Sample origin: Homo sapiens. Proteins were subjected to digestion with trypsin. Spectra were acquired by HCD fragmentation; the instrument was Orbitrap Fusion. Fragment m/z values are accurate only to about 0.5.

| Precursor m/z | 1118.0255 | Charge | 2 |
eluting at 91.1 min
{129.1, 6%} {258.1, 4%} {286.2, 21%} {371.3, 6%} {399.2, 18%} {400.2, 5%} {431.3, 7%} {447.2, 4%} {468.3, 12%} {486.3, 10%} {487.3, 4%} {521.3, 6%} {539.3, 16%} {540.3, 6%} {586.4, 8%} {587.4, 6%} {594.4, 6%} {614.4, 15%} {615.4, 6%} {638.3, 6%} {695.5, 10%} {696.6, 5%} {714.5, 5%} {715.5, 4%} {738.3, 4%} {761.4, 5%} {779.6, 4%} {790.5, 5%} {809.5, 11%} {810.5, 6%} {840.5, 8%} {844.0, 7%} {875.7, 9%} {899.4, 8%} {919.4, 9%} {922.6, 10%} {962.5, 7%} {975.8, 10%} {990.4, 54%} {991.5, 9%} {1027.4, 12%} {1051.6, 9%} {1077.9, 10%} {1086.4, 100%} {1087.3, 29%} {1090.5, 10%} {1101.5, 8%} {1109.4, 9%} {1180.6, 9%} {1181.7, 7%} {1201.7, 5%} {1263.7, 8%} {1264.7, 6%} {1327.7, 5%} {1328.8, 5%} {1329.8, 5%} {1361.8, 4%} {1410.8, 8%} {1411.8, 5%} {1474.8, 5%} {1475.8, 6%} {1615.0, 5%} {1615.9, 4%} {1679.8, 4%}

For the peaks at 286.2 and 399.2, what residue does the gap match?
The separation is 113.0, consistent with leucine or isoleucine (L/I) at residue mass 113.1.

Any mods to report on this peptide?
Yep: acetylation on the N-terminus and oxidation on M10.

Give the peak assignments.
ion	m/z
y3	431.3
y4	594.4
y5	695.5
y6	809.5
y7	922.6
y8	1051.6
y9	1180.6
y10	1327.7
y11	1474.8
y14++	875.7
y15++	919.4
y16++	975.8
b3	286.2
b4	399.2
b5	486.3
b7	614.4
b8	761.4
y1-H2O	129.1
b5-H2O	468.3
b6-H2O	539.3
a4	371.3
a7	586.4
precursor-H2O++	1109.4
b4 13C	400.2
b5 13C	487.3
b7 13C	615.4
y5 13C	696.6
y6 13C	810.5
y9 13C	1181.7
y10 13C	1328.8

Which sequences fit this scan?
[Acetyl]-AGDLSAGFFM[Oxidation]EELNTYRQK, almost certain